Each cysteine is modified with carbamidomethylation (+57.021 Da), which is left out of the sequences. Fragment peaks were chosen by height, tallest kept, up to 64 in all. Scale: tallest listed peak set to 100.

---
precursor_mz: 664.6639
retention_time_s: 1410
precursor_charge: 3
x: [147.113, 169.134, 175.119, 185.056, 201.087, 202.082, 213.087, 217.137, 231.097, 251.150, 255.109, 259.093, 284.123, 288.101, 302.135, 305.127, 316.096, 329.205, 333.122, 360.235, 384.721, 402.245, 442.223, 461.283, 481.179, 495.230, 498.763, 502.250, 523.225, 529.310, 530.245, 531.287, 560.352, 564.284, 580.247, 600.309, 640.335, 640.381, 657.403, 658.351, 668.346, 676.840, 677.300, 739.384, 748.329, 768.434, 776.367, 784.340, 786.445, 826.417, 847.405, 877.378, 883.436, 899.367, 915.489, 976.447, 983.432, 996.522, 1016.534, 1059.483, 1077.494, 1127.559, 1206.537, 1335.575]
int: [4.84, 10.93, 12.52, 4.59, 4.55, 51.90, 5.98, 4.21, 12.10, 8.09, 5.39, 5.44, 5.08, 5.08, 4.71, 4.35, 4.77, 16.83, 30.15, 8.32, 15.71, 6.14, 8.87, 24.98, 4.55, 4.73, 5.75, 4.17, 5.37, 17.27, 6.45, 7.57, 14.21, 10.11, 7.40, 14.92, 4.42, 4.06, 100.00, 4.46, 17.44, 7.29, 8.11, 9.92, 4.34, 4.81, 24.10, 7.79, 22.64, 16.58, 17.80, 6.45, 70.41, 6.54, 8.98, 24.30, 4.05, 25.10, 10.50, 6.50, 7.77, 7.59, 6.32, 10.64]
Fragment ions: {"y1": 147.11, "internal AE": 201.09, "internal ET-H2O": 213.09, "internal ET": 231.10, "internal EE": 259.09, "internal AET-H2O": 284.12, "internal AET": 302.14, "y6++": 329.21, "y3": 360.24, "y7-H2O++": 384.72, "y4": 461.28, "a5": 495.23, "b5": 523.23, "b11-H2O++": 530.25, "y5": 560.35, "y10-H2O++": 564.28, "b6": 580.25, "y6-NH3": 640.38, "y6": 657.40, "y12++": 658.35, "b7": 677.30, "y7-H2O": 768.43, "b8": 776.37, "y7": 786.45, "b9": 847.41, "y8": 915.49, "b10": 976.45, "y9": 1016.53, "b11-H2O": 1059.48, "b11": 1077.49, "y10-H2O": 1127.56, "b12": 1206.54, "b13": 1335.58}
Candidates, best first:
1) VN[Deamidated]GNHGPVAETEEPVTGRK (85%)
2) VNGN[Deamidated]HGPVAETEEPVTGRK (10%)
Too few site-determining ions to place the modification firmly.
Mods: deamidation on N2
Elemental formula: C83H134N26O31
Calculated monoisotopic mass: 1990.9708 Da
Intensity explained: 52%
Bonds covered: 13 of 18
From protein: Phenylalanine-4-hydroxylase (PAH, A0A671WTF0)
Measured neutral mass: 1990.970 Da

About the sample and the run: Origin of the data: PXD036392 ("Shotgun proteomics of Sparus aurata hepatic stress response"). The sample was sourced from Sparus aurata. Recorded for this sample: material: liver; trial: net handling; time: 45 days. Digestion protease: trypsin. Data acquired on Q Exactive.